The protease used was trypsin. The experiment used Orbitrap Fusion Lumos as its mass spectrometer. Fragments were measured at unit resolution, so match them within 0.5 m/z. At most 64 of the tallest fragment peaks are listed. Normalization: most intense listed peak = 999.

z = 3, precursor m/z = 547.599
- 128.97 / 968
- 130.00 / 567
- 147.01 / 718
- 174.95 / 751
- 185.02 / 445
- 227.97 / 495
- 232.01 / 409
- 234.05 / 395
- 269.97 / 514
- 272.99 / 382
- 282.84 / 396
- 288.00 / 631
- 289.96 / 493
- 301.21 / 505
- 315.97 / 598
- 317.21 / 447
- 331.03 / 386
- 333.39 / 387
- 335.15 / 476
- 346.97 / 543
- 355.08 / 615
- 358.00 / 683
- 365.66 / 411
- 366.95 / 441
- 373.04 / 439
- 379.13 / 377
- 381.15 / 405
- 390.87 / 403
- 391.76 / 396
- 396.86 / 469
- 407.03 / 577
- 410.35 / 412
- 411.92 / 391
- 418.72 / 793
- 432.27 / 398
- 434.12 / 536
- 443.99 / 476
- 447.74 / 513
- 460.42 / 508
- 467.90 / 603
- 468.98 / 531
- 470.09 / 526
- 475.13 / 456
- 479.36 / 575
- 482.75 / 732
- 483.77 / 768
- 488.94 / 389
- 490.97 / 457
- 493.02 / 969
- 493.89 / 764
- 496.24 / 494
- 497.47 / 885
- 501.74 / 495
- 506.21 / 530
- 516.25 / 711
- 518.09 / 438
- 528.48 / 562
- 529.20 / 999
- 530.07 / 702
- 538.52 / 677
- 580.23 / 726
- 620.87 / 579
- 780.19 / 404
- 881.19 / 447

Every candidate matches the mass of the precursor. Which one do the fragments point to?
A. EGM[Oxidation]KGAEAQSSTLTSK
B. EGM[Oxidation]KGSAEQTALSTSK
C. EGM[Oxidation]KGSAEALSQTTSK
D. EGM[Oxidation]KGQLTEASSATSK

Result: D, EGM[Oxidation]KGQLTEASSATSK.

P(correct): 0.99
Ions assigned:
147.01	y1
234.05	y2
335.15	y3
390.87	y8²⁺
493.02	y5
580.23	y6
780.19	y8